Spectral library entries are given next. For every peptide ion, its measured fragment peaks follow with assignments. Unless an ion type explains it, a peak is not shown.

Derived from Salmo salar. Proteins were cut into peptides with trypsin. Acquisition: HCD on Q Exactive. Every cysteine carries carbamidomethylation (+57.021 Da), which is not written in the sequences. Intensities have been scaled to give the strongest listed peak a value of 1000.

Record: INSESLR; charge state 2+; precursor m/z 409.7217
m/z = 112.087, int = 38, label = Imm-R-NH3; m/z = 158.092, int = 70, label = y1-NH3; m/z = 173.127, int = 86, label = internal-SL-CO;
m/z = 175.118, int = 422, label = y1; m/z = 183.112, int = 354, label = internal-SL-H2O; m/z = 200.138, int = 73, label = a2;
m/z = 201.122, int = 50, label = internal-SL; m/z = 202.082, int = 43, label = internal-NS; m/z = 211.107, int = 182, label = b2-NH3;
m/z = 217.079, int = 57, label = internal-SE; m/z = 228.134, int = 260, label = b2; m/z = 271.176, int = 74, label = y2-NH3;
m/z = 286.102, int = 41, label = internal-SES-H2O; m/z = 288.202, int = 105, label = y2; m/z = 304.113, int = 54, label = internal-SES;
m/z = 358.207, int = 61, label = y3-NH3; m/z = 375.234, int = 457, label = y3; m/z = 504.275, int = 137, label = y4;
m/z = 591.307, int = 1000, label = y5; m/z = 687.335, int = 162, label = y6-H2O; m/z = 688.324, int = 454, label = y6-NH3;
m/z = 705.349, int = 855, label = y6
Estimated confidence: 0.99

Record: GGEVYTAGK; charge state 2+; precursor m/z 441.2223
m/z = 101.108, int = 33, label = Imm-K; m/z = 102.055, int = 699, label = Imm-E; m/z = 115.050, int = 1000, label = b2;
m/z = 129.102, int = 462, label = y1-H2O; m/z = 130.086, int = 133, label = y1-NH3; m/z = 136.076, int = 479, label = Imm-Y;
m/z = 145.097, int = 33, label = internal-TA-CO; m/z = 147.113, int = 226, label = y1; m/z = 159.077, int = 112, label = internal-GE-CO;
m/z = 173.093, int = 32, label = internal-TA; m/z = 186.123, int = 139, label = y2-H2O; m/z = 187.071, int = 197, label = internal-GE;
m/z = 187.108, int = 41, label = y2-NH3; m/z = 201.124, int = 118, label = internal-EV-CO; m/z = 204.134, int = 734, label = y2;
m/z = 211.109, int = 49, label = internal-EV-H2O; m/z = 216.098, int = 121, label = a3; m/z = 226.081, int = 25, label = b3-H2O;
m/z = 229.118, int = 119, label = internal-EV; m/z = 230.113, int = 47, label = internal-TAG; m/z = 235.144, int = 74, label = internal-VY-CO;
m/z = 237.123, int = 82, label = internal-YT-CO; m/z = 244.093, int = 890, label = b3; m/z = 247.108, int = 111, label = internal-YT-H2O;
m/z = 258.144, int = 68, label = y3-NH3; m/z = 261.137, int = 22, label = y5-H2O^2; m/z = 263.139, int = 45, label = internal-VY;
m/z = 265.118, int = 79, label = internal-YT; m/z = 270.143, int = 91, label = y5^2; m/z = 275.171, int = 667, label = y3;
m/z = 286.138, int = 30, label = internal-GEV; m/z = 315.165, int = 80, label = a4; m/z = 343.161, int = 28, label = b4;
m/z = 346.176, int = 64, label = internal-VYT-H2O; m/z = 358.208, int = 55, label = y4-H2O; m/z = 364.187, int = 64, label = internal-VYT;
m/z = 376.219, int = 688, label = y4; m/z = 521.271, int = 142, label = y5-H2O; m/z = 539.283, int = 994, label = y5;
m/z = 620.346, int = 43, label = y6-H2O; m/z = 638.351, int = 522, label = y6; m/z = 749.383, int = 48, label = y7-H2O
Estimated confidence: 0.99

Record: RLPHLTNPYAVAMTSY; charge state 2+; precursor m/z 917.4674
m/z = 104.053, int = 46, label = Imm-M; m/z = 110.071, int = 33, label = Imm-H; m/z = 136.076, int = 63, label = Imm-Y;
m/z = 161.092, int = 57, label = internal-TS-CO; m/z = 171.076, int = 61, label = internal-TS-H2O; m/z = 171.112, int = 25, label = internal-AV;
m/z = 175.089, int = 18, label = internal-AM-CO; m/z = 182.081, int = 121, label = y1; m/z = 189.087, int = 142, label = internal-TS;
m/z = 203.085, int = 53, label = internal-AM; m/z = 205.100, int = 35, label = internal-MT-CO; m/z = 215.084, int = 45, label = internal-MT-H2O;
m/z = 233.095, int = 52, label = internal-MT; m/z = 233.128, int = 38, label = internal-PY-CO; m/z = 242.150, int = 24, label = internal-AVA;
m/z = 242.198, int = 31, label = a2; m/z = 251.103, int = 32, label = y2-H2O; m/z = 261.123, int = 40, label = internal-PY;
m/z = 269.113, int = 166, label = y2; m/z = 270.192, int = 82, label = b2; m/z = 286.121, int = 37, label = internal-AMT-H2O;
m/z = 304.133, int = 38, label = internal-AMT; m/z = 332.159, int = 66, label = internal-PYA; m/z = 352.151, int = 23, label = y3-H2O;
m/z = 370.160, int = 43, label = y3; m/z = 431.231, int = 19, label = internal-PYAV; m/z = 446.205, int = 19, label = internal-NPYA;
m/z = 456.265, int = 26, label = b8-H2O^2; m/z = 465.269, int = 184, label = b8^2; m/z = 476.308, int = 20, label = a4;
m/z = 483.190, int = 18, label = y4-H2O; m/z = 504.301, int = 41, label = b4; m/z = 546.800, int = 365, label = b9^2;
m/z = 554.227, int = 20, label = y5-H2O; m/z = 573.310, int = 33, label = b10-H2O^2; m/z = 573.808, int = 53, label = b10-NH3^2;
m/z = 582.319, int = 1000, label = b10^2; m/z = 589.392, int = 16, label = a5; m/z = 617.386, int = 69, label = b5;
m/z = 622.851, int = 17, label = b11-H2O^2; m/z = 623.341, int = 34, label = b11-NH3^2; m/z = 631.853, int = 489, label = b11^2;
m/z = 658.860, int = 18, label = b12-NH3^2; m/z = 667.371, int = 253, label = b12^2; m/z = 700.423, int = 19, label = b6-H2O;
m/z = 718.430, int = 38, label = b6; m/z = 774.410, int = 23, label = b14-H2O^2; m/z = 783.408, int = 16, label = b14^2;
m/z = 804.476, int = 24, label = a7; m/z = 832.477, int = 185, label = b7; m/z = 1135.632, int = 26, label = a10;
m/z = 1163.629, int = 90, label = b10; m/z = 1234.695, int = 52, label = a11; m/z = 1262.705, int = 56, label = b11;
m/z = 1333.728, int = 64, label = b12; m/z = 1464.772, int = 16, label = b13
Estimated confidence: 0.99